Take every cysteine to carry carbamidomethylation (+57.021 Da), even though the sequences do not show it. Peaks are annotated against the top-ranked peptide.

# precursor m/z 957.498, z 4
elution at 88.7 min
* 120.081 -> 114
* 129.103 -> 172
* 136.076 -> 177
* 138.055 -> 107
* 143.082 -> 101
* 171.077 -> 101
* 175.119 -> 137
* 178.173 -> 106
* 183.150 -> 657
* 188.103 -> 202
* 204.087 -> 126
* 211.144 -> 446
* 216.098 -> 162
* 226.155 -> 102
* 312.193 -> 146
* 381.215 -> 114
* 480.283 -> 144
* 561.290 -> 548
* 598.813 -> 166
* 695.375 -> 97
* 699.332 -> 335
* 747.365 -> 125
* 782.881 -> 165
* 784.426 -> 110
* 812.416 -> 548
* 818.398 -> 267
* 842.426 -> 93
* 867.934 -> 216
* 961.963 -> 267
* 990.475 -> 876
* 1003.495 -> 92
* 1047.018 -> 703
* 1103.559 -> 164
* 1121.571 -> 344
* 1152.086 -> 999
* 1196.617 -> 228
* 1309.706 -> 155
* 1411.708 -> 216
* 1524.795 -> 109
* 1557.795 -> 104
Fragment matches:
- y1 +R, 175.119
- y10, 1121.571
- y10^2+, 561.290
- y13^2+ +WAD, 747.365
- y14^2+ +A, 782.881
- y15^2+ +A, 818.398
- y16^2+ +V, 867.934
- y18^2+ +GM, 961.963
- y19^2+ +G, 990.475
- y20^2+ +I, 1047.018
- y21^2+ +I, 1103.559
- y22^2+ +P, 1152.086
- y30^2+, 1557.795
- b2 +NT, 216.098
- b14, 1411.708
- b15 +I, 1524.795
- y9-17, 1003.495
- b7-18, 695.375
- a2, 188.103
- int AA, 143.082
- int PI-28, 183.150
- int PI, 211.144
- int PK, 226.155
- int TPI, 312.193
- imm. Y, 136.076
Candidate: NTPITSVPKTEGADIPIIGGMVAAWADTPSARYSPSR
Reliability: probable
Elemental formula: C168H268N46O54S; Calculated monoisotopic mass: 3825.9360 Da; Share of listed intensity explained: 74%; Precursor neutral mass: 3825.963 Da; Order not fixed by the main ion series: N1-T2, P3-V7, P8-D14, G20-M21, W25-D27, T28-S36

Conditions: Peptides were generated by digestion with trypsin. Instrument: Orbitrap Fusion Lumos; fragmentation: HCD.